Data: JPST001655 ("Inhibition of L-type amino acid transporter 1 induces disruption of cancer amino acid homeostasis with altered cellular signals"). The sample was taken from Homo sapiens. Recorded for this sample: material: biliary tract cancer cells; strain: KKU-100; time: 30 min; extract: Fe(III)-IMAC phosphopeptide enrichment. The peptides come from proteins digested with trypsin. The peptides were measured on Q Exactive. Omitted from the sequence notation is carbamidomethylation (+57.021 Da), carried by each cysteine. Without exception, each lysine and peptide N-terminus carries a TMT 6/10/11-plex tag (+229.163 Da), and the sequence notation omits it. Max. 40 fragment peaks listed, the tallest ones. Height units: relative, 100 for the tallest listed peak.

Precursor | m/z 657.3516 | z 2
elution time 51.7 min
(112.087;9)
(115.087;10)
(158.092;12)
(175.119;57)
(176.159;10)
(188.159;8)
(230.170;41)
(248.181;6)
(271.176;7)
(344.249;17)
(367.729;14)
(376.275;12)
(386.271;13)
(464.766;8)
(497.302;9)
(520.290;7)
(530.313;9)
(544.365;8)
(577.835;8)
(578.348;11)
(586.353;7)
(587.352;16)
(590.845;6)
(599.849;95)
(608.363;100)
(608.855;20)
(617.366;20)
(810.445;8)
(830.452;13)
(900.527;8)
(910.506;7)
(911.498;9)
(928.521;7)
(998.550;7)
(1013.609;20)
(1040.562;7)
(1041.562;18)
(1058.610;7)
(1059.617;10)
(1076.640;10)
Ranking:
#1 RQLS[+79.9663]MTLR (95%)
#2 RQLSMT[+79.9663]LR (5%)
Mods: phosphorylation on S4
Backbone bonds with an ion: 3 of 7
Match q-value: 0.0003
Protein: Cyclin-dependent kinase 16 (CDK16, Q00536)
Position in protein: 9-16
Organism: Homo sapiens
Precursor neutral mass: 1312.689 Da
Residues the ladder does not order: Q2-S4, M5-L7
Labelled peaks, assuming the first: 175.119 y1, 520.290 y4, 386.271 b1, 158.092 y1-17, 271.176 y2-17, 830.452 y7-98, 497.302 b2-17, 928.521 b6-98, 464.766 b6-98^2, 608.363 p-98^2, 112.087 imm(R-17), 230.170 cleaved tag